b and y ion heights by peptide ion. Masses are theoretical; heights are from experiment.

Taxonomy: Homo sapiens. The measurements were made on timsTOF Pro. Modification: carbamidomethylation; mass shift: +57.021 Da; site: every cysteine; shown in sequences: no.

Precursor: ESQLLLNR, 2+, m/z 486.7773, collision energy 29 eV
515.330/1.00 y4
628.414/0.82 y5
402.246/0.49 y3
289.162/0.39 y2
756.473/0.36 y6
345.140/0.30 b3
843.505/0.25 y7
458.225/0.20 b4

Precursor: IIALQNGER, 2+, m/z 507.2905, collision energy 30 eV
361.183/1.00 y3
787.406/0.37 y7
304.162/0.27 y2
716.369/0.22 y6
839.462/0.21 b8
227.175/0.21 b2
900.490/0.19 y8

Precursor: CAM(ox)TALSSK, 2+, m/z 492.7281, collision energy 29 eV
551.195/1.00 b5
434.261/0.84 y4
753.381/0.70 y7
505.298/0.55 y5
606.346/0.50 y6
824.418/0.50 y8
321.177/0.47 y3